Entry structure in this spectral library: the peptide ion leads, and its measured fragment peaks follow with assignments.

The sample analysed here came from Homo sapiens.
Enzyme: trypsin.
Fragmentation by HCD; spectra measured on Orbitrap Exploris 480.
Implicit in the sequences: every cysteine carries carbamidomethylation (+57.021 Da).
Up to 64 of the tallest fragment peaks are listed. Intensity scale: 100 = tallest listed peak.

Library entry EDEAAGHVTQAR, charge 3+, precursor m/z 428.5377
(136.08 7) (141.10 3) (147.07 2) (147.11 6) (149.04 26) (155.08 6) (158.09 9) [y1-NH3] (167.06 8)
(167.09 4) (169.10 3) (173.09 2) (175.12 13) [y1] (177.10 5) (181.06 15) (186.12 3) (195.09 13)
(199.07 13) (208.95 6) (209.05 3) (217.08 6) [a2] (225.04 5) (226.12 7) (227.07 16) [b2-H2O] (245.08 5) [b2]
(245.13 3) (255.15 3) (256.15 5) (261.16 4) (266.13 8) [AGH internal] (283.05 4) (283.14 3) (294.16 2) [GHV internal]
(296.17 4) (309.17 3) (324.99 4) (328.11 3) (337.16 3) [AAGH internal] (338.10 3) (341.02 63) (356.11 8) [b3-H2O]
(356.20 16) [y6^2+] (358.97 3) (359.03 100) (363.13 3) (367.19 4) (374.22 5) [y3] (384.71 22) [y7^2+] (410.22 4)
(411.22 5) [y8-H2O^2+] (420.23 17) [y8^2+] (448.19 3) (454.22 4) (455.75 15) [y9^2+] (475.26 35) [y4] (511.26 11) [y10-H2O^2+] (520.27 4) [y10^2+]
(574.22 3) (574.33 36) [y5] (578.29 5) (603.31 3) (711.39 3) [y6] (768.41 7) [y7] (796.36 3) (839.45 3) [y8]
Confidence: 0.99

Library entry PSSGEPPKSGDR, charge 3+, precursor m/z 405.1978
(129.07 3) (129.10 27) (130.05 2) (136.08 2) (145.06 5) [SG internal] (147.08 5) [SS-CO internal] (157.06 3) [SS-H2O internal] (157.10 20) [a2]
(167.08 3) [b2-H2O] (175.07 7) [SS internal] (175.12 24) [y1] (185.09 9) [b2] (187.07 11) [GE internal] (195.11 2) [PP internal] (214.08 12) [SSG-H2O internal] (226.15 7) [PK internal]
(227.10 4) [EP internal] (232.09 6) [SSG internal] (253.88 2) (254.11 3) [b3-H2O] (256.09 2) [SGE-H2O internal] (272.12 2) [b3] (274.10 6) [SGE internal] (284.12 3) [GEP internal]
(289.84 4) (305.65 6) (323.21 7) [PPK internal] (327.17 5) (329.15 2) [b4] (330.18 17) [y6^2+] (333.14 5) (341.21 2)
(343.12 3) (347.17 6) [y3] (361.13 5) (369.70 2) [y7-H2O^2+] (370.17 2) (378.70 100) [y7^2+] (387.24 3) (390.66 4)
(390.76 2) (391.70 2) (395.17 2) (396.66 5) (430.19 5) [a5] (434.20 31) [y4] (440.18 2) [b5-H2O] (458.19 15) [b5]
(471.74 4) [y9^2+] (482.20 4) (515.25 15) [y10^2+] (549.76 4) [y11-H2O^2+] (555.24 5) [b6] (558.77 24) [y11^2+] (562.29 13) [y5] (582.29 5) [PPKSGD internal]
(610.30 2) (611.24 7) (642.32 2) [y6-NH3] (659.35 41) [y6] (738.40 3) [y7-H2O] (739.37 4) [y7-NH3] (756.40 51) [y7] (942.46 6) [y9]
Confidence: 0.99

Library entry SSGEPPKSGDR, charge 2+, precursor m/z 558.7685
(117.06 1) (126.08 2) (129.07 2) (129.10 1) (130.05 1) (141.07 1) (145.06 2) [SG internal] (147.08 8) [a2]
(147.11 1) (157.06 3) [b2-H2O] (159.08 3) [GE-CO internal] (169.06 1) [GE-H2O internal] (170.04 1) (175.07 10) [b2] (175.12 14) [y1] (187.07 13) [GE internal]
(195.11 1) [PP internal] (214.08 19) [b3-H2O] (218.54 1) (226.16 2) [PK internal] (227.10 2) [EP internal] (232.09 11) [b3] (246.11 2) (256.09 5) [SGE-H2O internal]
(274.10 4) [SGE internal] (284.12 2) [GEP internal] (315.13 2) (323.21 4) [PPK internal] (330.18 16) [y6^2+] (333.14 7) [a4] (343.13 4) [b4-H2O] (347.17 3) [y3]
(361.13 8) [b4] (369.70 3) [y7-H2O^2+] (378.70 100) [y7^2+] (434.21 10) (434.72 2) (443.23 2) [y8^2+] (458.19 2) [b5] (471.74 4) [y9^2+]
(472.24 5) [y9^2+ 13C] (502.27 1) (515.27 13) (515.75 3) (541.24 1) (549.76 3) [parent-H2O^2+] (562.29 4) [y5] (582.29 5) [PPKSGD internal]
(659.35 28) [y6] (738.39 2) [y7-H2O] (739.38 4) (756.26 1) (756.40 71) [y7] (885.46 1) (924.46 2) (942.46 10) [y9]
Confidence: 0.99

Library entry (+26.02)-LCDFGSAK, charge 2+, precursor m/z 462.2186
(112.11 31) [a1] (119.08 1) (120.08 4) [imm(F)] (129.10 24) [y1-H2O] (130.09 18) [y1-NH3] (133.04 2) [imm(C(cam))] (142.03 2) (147.07 3)
(147.11 25) [y1] (149.04 19) (153.07 1) (157.13 23) (159.06 13) (167.06 5) (200.14 3) [y2-H2O] (201.11 1)
(211.07 1) (218.15 11) [y2] (223.06 4) (225.04 5) (235.11 2) (257.09 3) (263.10 3) (272.14 36) [a2]
(287.17 1) [y3-H2O] (300.14 17) [b2] (302.08 5) (305.18 6) [y3] (320.13 2) (324.16 4) (324.99 2) (341.02 76)
(343.00 2) (344.19 2) [y4-H2O] (359.03 100) (362.20 12) [y4] (389.15 2) (405.68 11) (407.16 2) [DFGS internal] (415.16 22) [b3]
(421.16 1) (429.09 58) (432.19 1) (445.12 5) (449.15 2) (453.21 1) [parent-H2O^2+] (460.18 3) (506.17 2)
(509.27 18) [y5] (534.24 6) [a4] (562.23 6) [b4] (575.19 3) (606.29 3) [y6-H2O] (607.28 2) (619.25 7) [b5] (620.25 2)
(624.30 32) [y6] (688.28 5) [b6-H2O] (692.40 2) (693.40 3) (706.29 2) [b6] (767.30 3) [y7-NH3] (784.33 9) [y7] (810.35 13)
Confidence: 0.90